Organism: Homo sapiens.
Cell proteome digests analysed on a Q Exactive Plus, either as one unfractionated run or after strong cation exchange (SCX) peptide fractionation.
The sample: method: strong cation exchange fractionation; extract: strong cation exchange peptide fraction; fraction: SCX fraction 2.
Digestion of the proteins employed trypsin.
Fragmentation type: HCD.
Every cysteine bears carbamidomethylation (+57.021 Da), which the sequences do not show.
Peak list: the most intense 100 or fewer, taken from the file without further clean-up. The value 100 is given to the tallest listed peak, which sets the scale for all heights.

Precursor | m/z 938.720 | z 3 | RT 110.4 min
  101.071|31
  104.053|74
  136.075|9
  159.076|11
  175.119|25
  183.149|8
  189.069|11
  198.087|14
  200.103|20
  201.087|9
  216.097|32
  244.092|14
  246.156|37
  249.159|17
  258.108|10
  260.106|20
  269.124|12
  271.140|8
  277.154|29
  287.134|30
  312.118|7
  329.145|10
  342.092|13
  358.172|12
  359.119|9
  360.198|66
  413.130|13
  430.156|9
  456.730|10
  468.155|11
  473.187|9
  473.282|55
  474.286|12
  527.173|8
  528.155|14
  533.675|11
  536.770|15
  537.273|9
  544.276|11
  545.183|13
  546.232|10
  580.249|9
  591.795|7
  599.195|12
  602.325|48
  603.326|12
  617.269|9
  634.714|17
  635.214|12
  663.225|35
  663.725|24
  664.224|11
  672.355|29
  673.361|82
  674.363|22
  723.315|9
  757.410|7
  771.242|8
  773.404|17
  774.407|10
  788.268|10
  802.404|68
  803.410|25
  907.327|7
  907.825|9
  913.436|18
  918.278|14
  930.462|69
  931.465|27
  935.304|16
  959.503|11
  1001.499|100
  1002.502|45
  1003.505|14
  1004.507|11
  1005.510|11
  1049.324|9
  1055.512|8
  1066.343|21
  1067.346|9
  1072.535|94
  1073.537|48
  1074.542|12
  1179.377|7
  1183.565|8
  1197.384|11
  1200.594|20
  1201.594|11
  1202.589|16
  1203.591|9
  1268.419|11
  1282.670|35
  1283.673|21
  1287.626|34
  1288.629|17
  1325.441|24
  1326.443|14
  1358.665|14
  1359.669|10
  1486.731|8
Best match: QDDADQDM(ox)MMAGMASQAAQEAEINAR
Reliability: 99%
PTMs: oxidation on M8 | Formula: C108H176N34O46S4 | Monoisotopic mass: 2813.1361 Da | From protein: Laminin subunit gamma-1 (LAMC1, P11047) | Protein positions: 1479-1504 | Organism: Homo sapiens | Neutral mass: 2813.138 Da | Order not shown by the fragments: Q1-D2, Q6-D7
Annotation:
a1+	101.07
Imm-M	104.05
int(AS)	159.08
y1+	175.12
int(GM)	189.07
int(QA)	200.10
int(EA)	201.09
a2+	216.10
b2+	244.09
y2+	246.16
int(QE)	258.11
int(MAG)	260.11
int(ASQ-H2O)	269.12
int(QAA)	271.14
int(ASQ)	287.13
int(AQE)	329.15
b3-NH3+	342.09
int(ASQA)	358.17
b3+	359.12
y3+	360.20
b4-NH3+	413.13
b4+	430.16
y8-H2O++	456.73
y4+	473.28
y4+ M+1	474.29
b5-H2O+	527.17
b5-NH3+	528.16
y10++	536.77
y10++ M+1	537.27
b5+	545.18
y11-H2O++	591.80
y5+	602.33
y5+ M+1	603.33
y6+	673.36
y6+ M+1	674.36
b7-NH3+	771.24
b7+	788.27
y7+	802.40
y7+ M+1	803.41
y8-NH3+	913.44
b8-NH3+	918.28
y8+	930.46
y8+ M+1	931.47
b8+	935.30
y9+	1001.50
y9+ M+1	1002.50
y9+ M+2	1003.51
y9+ M+3	1004.51
b9-NH3+	1049.32
y10-NH3+	1055.51
b9+	1066.34
b9+ M+1	1067.35
y10+	1072.54
y10+ M+1	1073.54
y10+ M+2	1074.54
b10-H2O+	1179.38
y11-NH3+	1183.57
b10+	1197.38
y11+	1200.59
y11+ M+1	1201.59
y11+ M+2	1202.59
y11+ M+3	1203.59
b11+	1268.42
y12+	1287.63
y12+ M+1	1288.63
b12+	1325.44
b12+ M+1	1326.44
y13+	1358.67
y13+ M+1	1359.67